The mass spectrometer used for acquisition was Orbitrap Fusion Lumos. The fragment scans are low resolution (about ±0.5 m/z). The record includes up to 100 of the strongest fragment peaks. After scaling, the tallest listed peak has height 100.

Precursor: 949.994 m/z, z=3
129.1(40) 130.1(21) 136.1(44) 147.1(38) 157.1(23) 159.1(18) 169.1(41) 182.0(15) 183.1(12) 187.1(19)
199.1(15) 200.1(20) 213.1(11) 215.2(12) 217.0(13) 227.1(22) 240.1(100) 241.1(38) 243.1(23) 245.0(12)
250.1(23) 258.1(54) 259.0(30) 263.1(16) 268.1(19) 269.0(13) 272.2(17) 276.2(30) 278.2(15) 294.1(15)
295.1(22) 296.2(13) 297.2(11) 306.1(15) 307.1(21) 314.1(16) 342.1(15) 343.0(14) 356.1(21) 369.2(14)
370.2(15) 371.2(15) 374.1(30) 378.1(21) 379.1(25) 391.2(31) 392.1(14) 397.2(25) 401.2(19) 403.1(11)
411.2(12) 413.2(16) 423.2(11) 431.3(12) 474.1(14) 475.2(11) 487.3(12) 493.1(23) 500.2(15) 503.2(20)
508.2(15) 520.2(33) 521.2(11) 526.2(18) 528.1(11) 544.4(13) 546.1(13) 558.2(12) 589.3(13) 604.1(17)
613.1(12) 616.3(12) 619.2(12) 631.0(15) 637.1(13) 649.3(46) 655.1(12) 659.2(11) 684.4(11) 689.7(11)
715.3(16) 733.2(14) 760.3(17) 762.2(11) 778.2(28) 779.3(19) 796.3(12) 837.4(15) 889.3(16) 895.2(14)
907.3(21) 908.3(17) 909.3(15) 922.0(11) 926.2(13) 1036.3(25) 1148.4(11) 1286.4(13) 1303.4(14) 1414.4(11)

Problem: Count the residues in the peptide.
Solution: Length: 23 residues.

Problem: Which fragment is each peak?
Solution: y1 +K (147.1); y2 +E (276.2); y3 +D (391.2); y4 +E (520.2); y5 +E (649.3); y6 +E (778.2); y7 +E (907.3); y8 +E (1036.3); y14++ (922.0); b2 +VS (187.1); b3 +A (258.1); b4 +L (371.2); b5 +E (500.2); y1-H2O (129.1); y3-NH3 (374.1); y4-NH3 (503.2); y6-H2O (760.3); y9-NH3 (1148.4); b2-H2O (169.1); b3-H2O (240.1); a2 (159.1); y4 iso1 (521.2)

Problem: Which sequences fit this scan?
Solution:
  VSALEEDM(ox)DDVES(ph)S(ph)EEEEEEDEK, fairly high

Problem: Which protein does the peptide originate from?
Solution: Pre-mRNA-splicing factor 38A (Prpf38a, Q4FK66), residues 181 to 203.

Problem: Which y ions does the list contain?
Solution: y1, y2, y3, y4, y5, y6, y7, y8 and y14.

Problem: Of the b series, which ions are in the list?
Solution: b2, b3, b4 and b5.